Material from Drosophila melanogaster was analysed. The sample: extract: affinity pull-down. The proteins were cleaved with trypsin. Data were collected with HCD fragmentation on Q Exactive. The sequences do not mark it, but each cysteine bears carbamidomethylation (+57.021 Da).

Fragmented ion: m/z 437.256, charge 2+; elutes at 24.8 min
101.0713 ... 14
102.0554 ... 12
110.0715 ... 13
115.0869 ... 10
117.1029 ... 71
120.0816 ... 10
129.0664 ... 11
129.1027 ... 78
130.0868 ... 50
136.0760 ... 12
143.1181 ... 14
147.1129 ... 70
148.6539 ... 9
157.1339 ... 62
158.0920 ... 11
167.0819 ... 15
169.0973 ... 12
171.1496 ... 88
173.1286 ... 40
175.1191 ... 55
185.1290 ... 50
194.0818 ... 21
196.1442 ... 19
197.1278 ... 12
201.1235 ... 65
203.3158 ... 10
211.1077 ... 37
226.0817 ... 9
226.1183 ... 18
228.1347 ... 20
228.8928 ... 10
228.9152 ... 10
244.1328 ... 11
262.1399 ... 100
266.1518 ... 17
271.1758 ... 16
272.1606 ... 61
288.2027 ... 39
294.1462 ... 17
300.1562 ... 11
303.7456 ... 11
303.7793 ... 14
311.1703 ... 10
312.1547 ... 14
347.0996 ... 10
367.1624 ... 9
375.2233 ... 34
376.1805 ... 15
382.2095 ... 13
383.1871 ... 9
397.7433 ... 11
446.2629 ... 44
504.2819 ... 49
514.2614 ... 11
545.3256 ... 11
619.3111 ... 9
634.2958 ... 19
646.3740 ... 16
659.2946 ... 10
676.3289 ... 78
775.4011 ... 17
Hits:
  VQTVAIDK	0.95
  LNGLTLDK	0.05
Calculated mass: 872.4967 Da
Bond coverage: 6 of 7
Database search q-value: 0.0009
Explained peaks, assuming the first:
  147.11 y1
  262.14 y2
  375.22 y3
  446.26 y4
  545.33 y5
  646.37 y6
  228.13 b2
  129.10 y1-H2O
  130.09 y1-NH3
  244.13 y2-H2O
  211.11 b2-NH3
  311.17 b3-H2O
  312.15 b3-NH3
  272.16 internal TVA
  300.16 internal AID
  101.07 imm(Q)